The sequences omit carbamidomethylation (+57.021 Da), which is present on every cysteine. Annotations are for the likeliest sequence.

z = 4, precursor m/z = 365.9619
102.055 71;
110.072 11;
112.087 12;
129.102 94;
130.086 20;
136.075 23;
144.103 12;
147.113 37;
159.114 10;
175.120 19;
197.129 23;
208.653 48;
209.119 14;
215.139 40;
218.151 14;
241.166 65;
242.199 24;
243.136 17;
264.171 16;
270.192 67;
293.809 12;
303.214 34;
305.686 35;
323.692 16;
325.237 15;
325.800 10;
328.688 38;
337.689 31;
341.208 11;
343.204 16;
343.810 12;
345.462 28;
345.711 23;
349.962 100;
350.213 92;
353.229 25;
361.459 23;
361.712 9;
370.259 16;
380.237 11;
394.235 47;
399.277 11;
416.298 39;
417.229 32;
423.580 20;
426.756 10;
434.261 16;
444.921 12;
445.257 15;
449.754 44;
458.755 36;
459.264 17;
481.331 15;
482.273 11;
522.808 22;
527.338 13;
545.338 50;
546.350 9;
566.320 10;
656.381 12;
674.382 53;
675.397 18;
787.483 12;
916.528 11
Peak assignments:
- 147.113: y1
- 303.214: y2
- 416.298: y3
- 208.653: y3(2+)
- 545.338: y4
- 674.382: y5
- 916.528: y7
- 522.808: y8(2+)
- 270.192: b2
- 417.229: b3
- 209.119: b3(2+)
- 337.689: b5(2+)
- 394.235: b6(2+)
- 458.755: b7(2+)
- 129.102: y1-18
- 130.086: y1-17
- 399.277: y3-17
- 527.338: y4-18
- 264.171: y4-18(2+)
- 656.381: y5-18
- 328.688: y5-18(2+)
- 449.754: y7-18(2+)
- 353.229: b3-64
- 242.199: a2
- 349.962: p-64(4+)
- 361.459: p-18(4+)
- 215.139: int EL-28
- 243.136: int EL
- 102.055: imm. E
- 112.087: imm. R-17
- 350.213: p-64(4+) M+1
- 361.712: p-18(4+) M+1
Best hit: RLM(+15.99)KELEEIRK
Conf.: 99%
Other contenders: none
Elemental formula: C62H113N19O19S
Calculated mass: 1459.8181 Da
Precursor mass error: +0.3 ppm
Matched intensity: 68%
Backbone bonds with an ion: 9 of 10
Precursor neutral mass: 1459.818 Da
Residues the ladder does not order: R1-L2

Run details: The sample was sourced from Homo sapiens. Enzyme used for proteolysis: trypsin. Ion dissociation was performed by HCD.